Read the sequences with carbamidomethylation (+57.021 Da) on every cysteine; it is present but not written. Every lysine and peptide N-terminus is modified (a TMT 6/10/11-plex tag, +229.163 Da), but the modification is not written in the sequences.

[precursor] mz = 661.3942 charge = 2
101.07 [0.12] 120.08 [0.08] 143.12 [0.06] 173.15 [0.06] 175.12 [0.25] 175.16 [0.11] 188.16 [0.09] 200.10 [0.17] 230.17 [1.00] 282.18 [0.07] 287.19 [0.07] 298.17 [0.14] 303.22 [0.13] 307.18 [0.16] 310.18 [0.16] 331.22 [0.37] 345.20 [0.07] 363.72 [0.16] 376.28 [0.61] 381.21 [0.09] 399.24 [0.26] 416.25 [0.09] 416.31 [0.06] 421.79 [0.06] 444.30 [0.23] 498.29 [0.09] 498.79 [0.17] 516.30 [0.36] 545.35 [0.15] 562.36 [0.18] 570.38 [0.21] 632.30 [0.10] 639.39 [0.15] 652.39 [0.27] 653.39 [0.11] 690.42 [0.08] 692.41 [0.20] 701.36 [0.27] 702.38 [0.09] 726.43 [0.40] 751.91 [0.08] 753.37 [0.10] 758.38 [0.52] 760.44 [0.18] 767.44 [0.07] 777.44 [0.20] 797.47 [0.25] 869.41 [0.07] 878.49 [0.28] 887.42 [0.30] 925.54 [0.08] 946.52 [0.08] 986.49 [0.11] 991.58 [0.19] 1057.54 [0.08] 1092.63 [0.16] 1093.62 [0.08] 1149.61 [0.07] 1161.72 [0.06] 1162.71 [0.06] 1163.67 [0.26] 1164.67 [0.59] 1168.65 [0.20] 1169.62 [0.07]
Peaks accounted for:
imm(Q): 101.07
whole tag: 230.17
a1: 303.22
b1: 331.22
y1: 376.28
a2: 416.31
b2: 444.30
b3: 545.35
y2: 562.36
precursor-H2O 2+: 652.39
y3: 690.42
b5: 760.44
y4: 777.44
y5: 878.49
b6: 946.52
y6: 991.58
Candidates:
* TITSQWK | 95%
* TLTSQWK | 5%
Leucine and isoleucine cannot be told apart here.
Modifications: only the fixed ones | Elemental formula: C55[13C]8H102N12[15N]2O16 | Intensity explained: 35% | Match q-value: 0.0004 | Order taken from the database: none

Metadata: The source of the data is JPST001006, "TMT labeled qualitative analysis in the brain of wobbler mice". The sample material stems from Mus musculus. Brain proteins digested, TMT-labelled, pooled, high-pH reversed-phase fractionated; LC-MS/MS on Q Exactive. Sample conditions: material: brain; tmt mix: wobbler and wild type; fraction: 5. Peptides were generated by digestion with trypsin. MS/MS acquired on Q Exactive.